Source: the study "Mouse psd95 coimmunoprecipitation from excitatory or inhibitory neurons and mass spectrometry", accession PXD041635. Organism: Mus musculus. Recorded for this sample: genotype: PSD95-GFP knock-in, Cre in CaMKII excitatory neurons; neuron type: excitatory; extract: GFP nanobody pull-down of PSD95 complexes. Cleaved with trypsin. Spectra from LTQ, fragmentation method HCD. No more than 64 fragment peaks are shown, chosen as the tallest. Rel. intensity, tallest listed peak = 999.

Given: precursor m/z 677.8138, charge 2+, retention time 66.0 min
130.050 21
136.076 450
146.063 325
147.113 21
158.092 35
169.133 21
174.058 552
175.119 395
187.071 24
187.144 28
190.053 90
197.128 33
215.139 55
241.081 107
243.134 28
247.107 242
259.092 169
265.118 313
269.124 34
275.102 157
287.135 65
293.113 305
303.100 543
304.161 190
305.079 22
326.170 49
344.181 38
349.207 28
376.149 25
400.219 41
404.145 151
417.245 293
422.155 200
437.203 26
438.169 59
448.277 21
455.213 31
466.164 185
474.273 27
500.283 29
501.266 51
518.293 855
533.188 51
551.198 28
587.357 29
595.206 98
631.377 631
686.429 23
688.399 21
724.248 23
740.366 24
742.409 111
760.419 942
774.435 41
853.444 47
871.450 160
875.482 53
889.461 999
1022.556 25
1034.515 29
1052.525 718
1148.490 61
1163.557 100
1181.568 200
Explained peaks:
136.076,immonium Y
146.063,a_1
158.092,y_1-17
174.058,b_1
175.119,y_1
187.144,int(IT-28)
197.128,int(IT-18)
215.139,int(IT)
241.081,int(EE-18)
243.134,int(EI)
259.092,int(EE)
265.118,int(EY-28)
275.102,a_2
287.135,y_2-17
293.113,int(EY)
303.100,b_2
304.161,y_2
326.170,int(EIT-18)
344.181,int(EIT)
400.219,y_3-17
404.145,int(EYE-18)
417.245,y_3
422.155,int(EYE)
438.169,a_3
466.164,b_3
500.283,y_4-18
501.266,y_4-17
518.293,y_4
551.198,int(EYEE)
595.206,b_4
631.377,y_5
724.248,b_5
742.409,y_6-18
760.419,y_6
871.450,y_7-18
889.461,y_7
1034.515,y_8-18
1052.525,y_8
1163.557,y_9-18
1181.568,y_9
Shortlist:
1) [+42.0106]-MEYEEITLER: secure
Elemental formula: C58H91N13O22S
Precursor error: +0.6 ppm
Bonds covered: 9 of 9
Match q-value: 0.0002
Neutral mass: 1353.613 Da
Order not fixed by the main ion series: none